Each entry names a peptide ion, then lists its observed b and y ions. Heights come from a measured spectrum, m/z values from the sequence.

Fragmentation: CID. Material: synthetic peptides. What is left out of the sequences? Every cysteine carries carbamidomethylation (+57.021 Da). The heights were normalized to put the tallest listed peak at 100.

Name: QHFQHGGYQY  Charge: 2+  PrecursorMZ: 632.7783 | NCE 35
182.081[2] "y1", 266.125[5] "b2", 310.140[17] "y2", 368.170[1] "b6^2", 413.193[6] "b3", 426.685[1] "y7^2", 473.203[7] "y3", 478.212[38] "b8^2", 500.220[1] "y8^2", 530.225[1] "y4"
541.252[7] "b4", 542.241[100] "b9^2", 568.749[10] "y9^2", 587.246[14] "y5", 678.311[8] "b5", 724.305[23] "y6", 735.332[2] "b6", 792.354[4] "b7", 852.363[6] "y7", 955.417[13] "b8"
999.432[35] "y8", 1083.475[1] "b9"

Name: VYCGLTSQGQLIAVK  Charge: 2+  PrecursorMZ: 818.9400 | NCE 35
246.181[7] "y2", 263.139[4] "b2", 317.218[21] "y3", 423.170[15] "b3", 430.302[14] "y4", 472.282[6] "y9^2", 480.191[7] "b4", 543.386[15] "y5", 579.348[6] "y11^2", 593.275[27] "b5"
671.445[11] "y6", 687.874[100] "y13^2", 694.323[23] "b6", 728.466[41] "y7", 769.406[23] "y14^2", 781.355[15] "b7", 856.525[28] "y8", 909.413[12] "b8", 943.557[87] "y9", 966.435[7] "b9"
1044.605[67] "y10", 1094.494[6] "b10", 1157.689[11] "y11", 1207.578[13] "b11", 1214.710[34] "y12", 1320.662[46] "b12", 1374.741[11] "y13", 1391.699[11] "b13", 1490.767[26] "b14"

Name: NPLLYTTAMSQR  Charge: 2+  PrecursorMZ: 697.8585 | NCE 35
212.103[3] "b2", 303.178[5] "y2", 325.187[25] "b3", 347.171[1] "y6^2", 390.210[30] "y3", 438.271[30] "b4", 479.227[1] "y8^2", 521.250[34] "y4", 535.769[1] "y9^2", 592.287[32] "y5"
592.311[32] "y10^2", 601.334[16] "b5", 640.837[15] "y11^2", 693.335[9] "y6", 702.382[1] "b6", 794.383[39] "y7", 803.430[5] "b7", 874.467[13] "b8", 957.446[100] "y8", 1005.507[17] "b9"
1070.530[34] "y9", 1092.539[5] "b10", 1183.614[3] "y10", 1220.598[3] "b11"

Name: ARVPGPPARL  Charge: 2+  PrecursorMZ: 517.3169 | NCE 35
228.146[47] "b2", 241.148[3] "b5^2", 277.176[14] "y5^2", 288.203[8] "y2", 289.674[7] "b6^2", 305.687[2] "y6^2", 327.214[34] "b3", 338.200[6] "b7^2", 354.214[29] "y7^2", 359.240[6] "y3"
373.719[4] "b8^2", 403.748[6] "y8^2", 424.267[13] "b4", 451.770[81] "b9^2", 456.293[10] "y4", 481.288[25] "b5", 553.346[11] "y5", 578.341[11] "b6", 610.367[16] "y6", 675.394[8] "b7"
707.420[100] "y7", 746.431[18] "b8", 806.488[55] "y8", 902.532[8] "b9"